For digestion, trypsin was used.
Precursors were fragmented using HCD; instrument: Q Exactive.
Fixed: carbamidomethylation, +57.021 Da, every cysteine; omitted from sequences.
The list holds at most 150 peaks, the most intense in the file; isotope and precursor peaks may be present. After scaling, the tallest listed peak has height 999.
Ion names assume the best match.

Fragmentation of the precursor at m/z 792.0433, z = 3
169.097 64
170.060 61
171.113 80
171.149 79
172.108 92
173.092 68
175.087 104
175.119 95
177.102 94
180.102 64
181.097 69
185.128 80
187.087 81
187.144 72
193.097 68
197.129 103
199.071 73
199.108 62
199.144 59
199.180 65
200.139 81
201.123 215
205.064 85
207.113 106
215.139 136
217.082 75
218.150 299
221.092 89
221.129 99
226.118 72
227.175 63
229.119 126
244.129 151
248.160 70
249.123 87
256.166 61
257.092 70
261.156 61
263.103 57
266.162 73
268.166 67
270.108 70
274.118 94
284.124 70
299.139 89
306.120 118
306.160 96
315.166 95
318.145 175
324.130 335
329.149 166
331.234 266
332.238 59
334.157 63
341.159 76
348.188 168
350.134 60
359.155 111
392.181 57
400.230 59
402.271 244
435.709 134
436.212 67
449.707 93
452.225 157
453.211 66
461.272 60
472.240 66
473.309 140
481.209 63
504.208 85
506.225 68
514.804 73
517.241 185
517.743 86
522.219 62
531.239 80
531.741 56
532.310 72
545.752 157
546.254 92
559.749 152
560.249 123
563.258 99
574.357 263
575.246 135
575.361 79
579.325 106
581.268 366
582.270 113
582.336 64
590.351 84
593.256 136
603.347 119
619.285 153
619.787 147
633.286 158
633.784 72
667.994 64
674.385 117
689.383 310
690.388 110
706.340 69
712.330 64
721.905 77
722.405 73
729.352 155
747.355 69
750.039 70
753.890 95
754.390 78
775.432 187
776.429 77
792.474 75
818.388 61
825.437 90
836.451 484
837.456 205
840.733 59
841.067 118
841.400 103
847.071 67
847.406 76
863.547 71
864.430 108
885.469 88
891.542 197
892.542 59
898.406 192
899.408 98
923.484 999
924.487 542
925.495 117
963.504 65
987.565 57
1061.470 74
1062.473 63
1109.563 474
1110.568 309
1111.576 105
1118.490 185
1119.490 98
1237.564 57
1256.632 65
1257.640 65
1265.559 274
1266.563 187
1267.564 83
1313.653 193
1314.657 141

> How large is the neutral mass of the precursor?
Evaluating 3 × (m/z − 1.00728) gives 2373.108 Da.

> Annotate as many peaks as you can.
173.092 = int TA | 185.128 = int AL | 193.097 = int GY-28 | 199.071 = int DT-18 | 200.139 = y2-18 | 201.123 = y2-17 | 217.082 = int DT | 218.150 = y2 | 221.092 = int GY | 226.118 = int TAA-18 | 244.129 = int TAA | 256.166 = int AAL | 263.103 = int FD | 266.162 = int HK | 274.118 = int WS | 284.124 = int EPG | 306.120 = b3-18 | 306.160 = int FW-28 | 318.145 = int PGY | 324.130 = b3 | 331.234 = y3 | 332.238 = y3 isotope | 334.157 = int FW | 350.134 = int SFD | 359.155 = int DTAA | 402.271 = y4 | 449.707 = b8^2+ | 452.225 = b4 | 473.309 = y5 | 481.209 = int PGYY | 531.239 = b9^2+ | 531.741 = b9^2+ isotope | 559.749 = b10^2+ | 560.249 = b10^2+ isotope | 563.258 = b5-18 | 574.357 = y6 | 575.361 = y6 isotope | 581.268 = b5 | 582.270 = b5 isotope | 633.286 = b11^2+ | 633.784 = b11^2+ isotope | 689.383 = y7 | 690.388 = y7 isotope | 836.451 = y8 | 837.456 = y8 isotope | 898.406 = b8 | 899.408 = b8 isotope | 923.484 = y9 | 924.487 = y9 isotope | 925.495 = y9 2nd isotope | 1061.470 = b9 | 1062.473 = b9 isotope | 1109.563 = y10 | 1110.568 = y10 isotope | 1111.576 = y10 2nd isotope | 1118.490 = b10 | 1119.490 = b10 isotope | 1237.564 = a11 | 1256.632 = y11 | 1257.640 = y11 isotope | 1265.559 = b11 | 1266.563 = b11 isotope | 1267.564 = b11 2nd isotope | 1313.653 = y12 | 1314.657 = y12 isotope

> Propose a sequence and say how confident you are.
* N[+0.9840]AHKEPGYYGFWSFDTAALAK | fairly high

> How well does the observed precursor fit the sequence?
The m/z calculates to 792.0428, so the error is +0.6 ppm.